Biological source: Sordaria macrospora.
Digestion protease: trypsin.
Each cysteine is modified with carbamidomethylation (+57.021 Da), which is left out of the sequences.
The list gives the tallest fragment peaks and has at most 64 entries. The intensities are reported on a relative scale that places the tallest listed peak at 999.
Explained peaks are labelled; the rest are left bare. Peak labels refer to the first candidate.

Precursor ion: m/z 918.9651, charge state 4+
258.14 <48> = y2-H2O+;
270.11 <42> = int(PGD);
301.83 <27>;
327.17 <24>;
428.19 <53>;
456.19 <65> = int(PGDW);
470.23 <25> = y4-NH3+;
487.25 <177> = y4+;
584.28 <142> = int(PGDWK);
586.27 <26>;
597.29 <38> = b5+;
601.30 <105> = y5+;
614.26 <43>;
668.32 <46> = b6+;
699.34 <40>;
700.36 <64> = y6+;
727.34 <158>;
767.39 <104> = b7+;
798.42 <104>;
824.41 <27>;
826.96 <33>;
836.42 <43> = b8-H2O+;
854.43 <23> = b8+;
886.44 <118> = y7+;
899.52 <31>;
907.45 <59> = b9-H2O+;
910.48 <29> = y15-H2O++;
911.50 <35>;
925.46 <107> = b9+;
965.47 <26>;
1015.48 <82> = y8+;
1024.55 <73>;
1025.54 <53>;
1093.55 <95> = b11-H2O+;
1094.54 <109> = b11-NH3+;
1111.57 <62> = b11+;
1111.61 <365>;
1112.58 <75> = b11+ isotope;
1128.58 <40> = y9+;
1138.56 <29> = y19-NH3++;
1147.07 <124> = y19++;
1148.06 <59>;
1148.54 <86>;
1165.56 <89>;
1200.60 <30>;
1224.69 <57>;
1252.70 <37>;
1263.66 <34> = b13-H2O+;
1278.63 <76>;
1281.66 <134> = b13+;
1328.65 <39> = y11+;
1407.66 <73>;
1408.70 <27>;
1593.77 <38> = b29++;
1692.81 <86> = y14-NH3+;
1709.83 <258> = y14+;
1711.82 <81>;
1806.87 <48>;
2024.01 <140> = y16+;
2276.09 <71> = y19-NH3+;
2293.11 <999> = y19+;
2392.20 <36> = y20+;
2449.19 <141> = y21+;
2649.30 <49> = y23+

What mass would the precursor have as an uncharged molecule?
The calculation (m/z − 1.00728) × 4 returns 3671.831 Da.

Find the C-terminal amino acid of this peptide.
Lysine, K.

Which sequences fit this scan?
(pyro)-QKEDLAVSAVSLGVPGDWKPHFEAIEWVNPNEK (0.99)
Probable co-eluting peptide: FDVDHLPDLAQELGIR [z=2] - b5+ (614.26), b6+ (727.34), y10+ (1111.61), y11+ (1224.69)